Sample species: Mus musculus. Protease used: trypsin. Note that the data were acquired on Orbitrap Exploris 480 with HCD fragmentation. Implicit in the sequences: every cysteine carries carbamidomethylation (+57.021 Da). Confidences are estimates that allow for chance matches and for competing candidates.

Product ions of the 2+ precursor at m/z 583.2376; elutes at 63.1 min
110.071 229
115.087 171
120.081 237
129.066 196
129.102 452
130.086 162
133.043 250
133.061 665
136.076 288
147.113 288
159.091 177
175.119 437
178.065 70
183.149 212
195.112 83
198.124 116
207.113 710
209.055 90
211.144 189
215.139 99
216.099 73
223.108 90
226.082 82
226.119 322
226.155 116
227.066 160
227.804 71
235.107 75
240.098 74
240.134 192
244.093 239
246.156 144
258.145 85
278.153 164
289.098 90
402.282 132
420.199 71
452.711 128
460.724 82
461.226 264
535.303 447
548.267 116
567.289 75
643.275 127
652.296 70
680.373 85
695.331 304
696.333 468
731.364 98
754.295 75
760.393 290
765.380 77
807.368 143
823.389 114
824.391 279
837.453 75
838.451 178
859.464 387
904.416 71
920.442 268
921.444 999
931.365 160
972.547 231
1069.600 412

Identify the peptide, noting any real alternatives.
SFCQSYDMK (prob. 0.99)

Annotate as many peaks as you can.
a2+ (207.113), y1-H2O+ (129.102), immonium Y (136.076), y1+ (147.113), immonium C(cam) (133.043), immonium F (120.081), y2+ (278.153), y1-NH3+ (130.086), y7+ (931.365), y5+ (643.275), b2+ (235.107)

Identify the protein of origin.
Protein MON2 homolog (Mon2, Q80TL7), residues 370 to 378.